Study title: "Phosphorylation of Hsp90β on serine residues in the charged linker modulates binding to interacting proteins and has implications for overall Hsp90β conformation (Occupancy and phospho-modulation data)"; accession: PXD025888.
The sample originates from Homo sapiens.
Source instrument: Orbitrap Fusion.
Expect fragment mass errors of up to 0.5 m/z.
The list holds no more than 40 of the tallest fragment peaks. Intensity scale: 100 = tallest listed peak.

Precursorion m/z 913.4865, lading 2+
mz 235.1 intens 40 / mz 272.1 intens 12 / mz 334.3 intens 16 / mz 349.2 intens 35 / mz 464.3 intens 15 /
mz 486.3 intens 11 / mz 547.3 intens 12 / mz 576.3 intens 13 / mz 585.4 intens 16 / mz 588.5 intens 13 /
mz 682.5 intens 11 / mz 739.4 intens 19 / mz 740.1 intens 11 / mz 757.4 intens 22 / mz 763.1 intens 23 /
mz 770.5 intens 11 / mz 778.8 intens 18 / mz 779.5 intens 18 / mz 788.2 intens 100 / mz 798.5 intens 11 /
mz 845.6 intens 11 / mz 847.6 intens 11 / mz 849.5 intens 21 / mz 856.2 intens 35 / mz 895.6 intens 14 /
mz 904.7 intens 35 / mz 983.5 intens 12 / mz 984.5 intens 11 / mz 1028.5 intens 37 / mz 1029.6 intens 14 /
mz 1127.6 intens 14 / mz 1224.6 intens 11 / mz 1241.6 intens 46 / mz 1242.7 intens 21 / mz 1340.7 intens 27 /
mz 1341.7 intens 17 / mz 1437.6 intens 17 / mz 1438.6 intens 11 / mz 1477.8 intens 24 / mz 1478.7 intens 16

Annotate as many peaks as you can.
788.2: y15++, 1241.6: y12, 235.1: b2-NH3, 1028.5: y10, 904.7: parent-H2O++, 349.2: y3 or b3, 856.2: y16++, 1340.7: y13, 1477.8: y14 or b14, 757.4: y7, 1242.7: y12 M+1, 1341.7: y13 M+1, 585.4: b5, 464.3: y4, 1029.6: y10 M+1, 1127.6: y11, 486.3: b4, 798.5: b7, 770.5: a7, 1224.6: y12-NH3

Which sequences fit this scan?
1. DK(+8)PHVNVGTIGHVDHGK(+8)	99%

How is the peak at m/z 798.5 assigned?
At m/z 798.5 the ion is b7, which denotes the first 7 residues (DKPHVNV), charge 1+.